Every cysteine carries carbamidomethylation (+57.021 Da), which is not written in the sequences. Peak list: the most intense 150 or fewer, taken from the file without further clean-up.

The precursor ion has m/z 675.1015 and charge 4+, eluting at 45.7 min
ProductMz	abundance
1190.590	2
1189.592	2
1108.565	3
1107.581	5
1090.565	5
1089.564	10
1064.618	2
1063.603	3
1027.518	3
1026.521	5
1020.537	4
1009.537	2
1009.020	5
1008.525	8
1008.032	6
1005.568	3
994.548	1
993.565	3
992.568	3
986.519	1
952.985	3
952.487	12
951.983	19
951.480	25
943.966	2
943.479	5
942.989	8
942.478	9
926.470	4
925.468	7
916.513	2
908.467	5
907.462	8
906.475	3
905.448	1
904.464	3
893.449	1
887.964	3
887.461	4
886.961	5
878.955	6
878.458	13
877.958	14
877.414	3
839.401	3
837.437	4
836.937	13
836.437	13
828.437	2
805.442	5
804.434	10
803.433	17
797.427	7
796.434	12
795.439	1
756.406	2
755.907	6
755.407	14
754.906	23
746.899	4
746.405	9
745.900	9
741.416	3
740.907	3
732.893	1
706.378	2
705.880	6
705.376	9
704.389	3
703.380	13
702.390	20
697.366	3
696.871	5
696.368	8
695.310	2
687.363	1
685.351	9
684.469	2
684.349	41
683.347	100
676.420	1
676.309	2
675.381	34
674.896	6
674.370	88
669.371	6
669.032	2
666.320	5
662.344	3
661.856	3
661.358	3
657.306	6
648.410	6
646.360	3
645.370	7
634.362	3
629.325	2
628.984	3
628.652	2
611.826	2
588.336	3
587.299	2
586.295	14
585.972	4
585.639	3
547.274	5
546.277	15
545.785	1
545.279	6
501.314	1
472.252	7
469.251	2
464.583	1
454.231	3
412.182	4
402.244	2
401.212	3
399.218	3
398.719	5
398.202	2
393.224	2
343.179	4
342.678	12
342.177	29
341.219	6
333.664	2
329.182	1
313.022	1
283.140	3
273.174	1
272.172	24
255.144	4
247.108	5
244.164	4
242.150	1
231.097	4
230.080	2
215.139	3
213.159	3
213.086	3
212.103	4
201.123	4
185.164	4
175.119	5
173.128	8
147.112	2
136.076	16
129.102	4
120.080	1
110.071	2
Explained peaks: Y immonium (136.076), y1 (175.119), int(PN) (212.103), int(TE-H2O) (213.086), int(LT) (215.139), int(TE) (231.097), y2-NH3 (255.144), y2 (272.172), y2 13C (273.174), int(PNA) (283.140), y6-NH3^2 (333.664), y6^2 (342.177), y6^2 13C (342.678), y6^2 13C2 (343.179), y7^2 (398.719), y7^2 13C (399.218), y3 (401.212), int(PNAE) (412.182), y8-H2O^2 (454.231), b4 (469.251), y4 (472.252), y5 (586.295), y5 13C (587.299), b12^2 (661.856), y6-NH3 (666.320), y6 (683.347), y6 13C (684.349), y6 13C2 (685.351), b13-H2O^2 (696.368), b13-H2O^2 13C (696.871), b13-H2O^2 13C2 (697.366), b13^2 (705.376), b13^2 13C (705.880), b13^2 13C2 (706.378), b14-H2O^2 (745.900), b14-H2O^2 13C (746.405), b14^2 (754.906), b14^2 13C (755.407), b14^2 13C2 (755.907), b14^2 13C3 (756.406), b7 (795.439), y7 (796.434), b15^2 (836.437), b15^2 13C (836.937), b15^2 13C2 (837.437), b16-H2O^2 (877.958), b16-H2O^2 13C (878.458), b16-H2O^2 13C2 (878.955), b16^2 (886.961), b16^2 13C (887.461), b16^2 13C2 (887.964), y8-H2O (907.462), y8-H2O 13C (908.467), y8 (925.468), y8 13C (926.470), b17-H2O^2 (942.478), b17^2 (951.480), b17^2 13C (951.983), b17^2 13C2 (952.487), b17^2 13C3 (952.985), b18^2 (1008.032), b18^2 13C (1008.525), b18^2 13C2 (1009.020), y9 (1026.521), y9 13C (1027.518), y10 (1189.592), y10 13C (1190.590)
Candidate: PSQRPKTPLTDTSVYTELPNAEPR
Confidence: secure, 99%
Mods: none
Chemical formula: C117H189N33O40
Monoisotopic mass: 2696.3770 Da
Precursor mass error: -0.0 ppm
Matched intensity: 59%
Bond coverage: 14 of 23
From protein: Killer cell immunoglobulin-like receptor 3DL2 (KIR3DL2, P43630)
Location: 414-437
Precursor neutral mass: 2696.377 Da
Residues the ladder does not order: P1-R4, P5-T7, P8-T12

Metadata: The sample is from Homo sapiens. enzyme=trypsin. Fragmentation was carried out by HCD.